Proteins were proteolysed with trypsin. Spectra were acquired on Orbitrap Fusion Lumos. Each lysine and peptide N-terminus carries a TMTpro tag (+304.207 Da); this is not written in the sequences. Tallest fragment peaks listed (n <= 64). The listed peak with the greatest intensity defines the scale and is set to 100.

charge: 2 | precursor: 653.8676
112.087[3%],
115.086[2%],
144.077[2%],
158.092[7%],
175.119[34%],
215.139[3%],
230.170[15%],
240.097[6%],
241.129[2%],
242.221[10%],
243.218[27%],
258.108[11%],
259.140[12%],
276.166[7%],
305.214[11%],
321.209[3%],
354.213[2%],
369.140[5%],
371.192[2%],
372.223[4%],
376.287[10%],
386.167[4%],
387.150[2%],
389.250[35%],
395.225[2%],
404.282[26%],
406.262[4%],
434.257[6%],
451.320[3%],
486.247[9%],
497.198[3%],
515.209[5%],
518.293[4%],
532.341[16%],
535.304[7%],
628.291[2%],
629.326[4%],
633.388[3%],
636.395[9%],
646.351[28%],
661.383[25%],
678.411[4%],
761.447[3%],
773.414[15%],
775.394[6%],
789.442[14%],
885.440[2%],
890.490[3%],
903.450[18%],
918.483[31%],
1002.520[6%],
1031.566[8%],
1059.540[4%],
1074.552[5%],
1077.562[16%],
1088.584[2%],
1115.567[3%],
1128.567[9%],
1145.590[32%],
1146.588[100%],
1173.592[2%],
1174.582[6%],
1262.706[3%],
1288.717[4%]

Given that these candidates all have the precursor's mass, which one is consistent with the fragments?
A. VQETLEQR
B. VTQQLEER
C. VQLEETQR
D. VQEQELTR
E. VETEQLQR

Choice D (VQEQELTR).

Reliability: confident
Peak assignments: 175.12 (y_1), 276.17 (y_2), 389.25 (y_3), 518.29 (y_4), 646.35 (y_5), 775.39 (y_6), 903.45 (y_7), 404.28 (b_1), 532.34 (b_2), 661.38 (b_3), 789.44 (b_4), 918.48 (b_5), 1031.57 (b_6), 158.09 (y_1-NH3), 259.14 (y_2-NH3), 372.22 (y_3-NH3), 629.33 (y_5-NH3), 885.44 (y_7-H2O), 376.29 (a_1), 633.39 (a_3), 761.45 (a_4), 890.49 (a_5), 215.14 (LT internal), 240.10 (QE-H2O internal), 258.11 (QE internal), 369.14 (EQE-H2O internal), 371.19 (QEL internal), 386.17 (QEQ internal), 387.15 (EQE internal), 515.21 (QEQE internal), 112.09 (Imm-R-NH3), 305.21 (tag ion)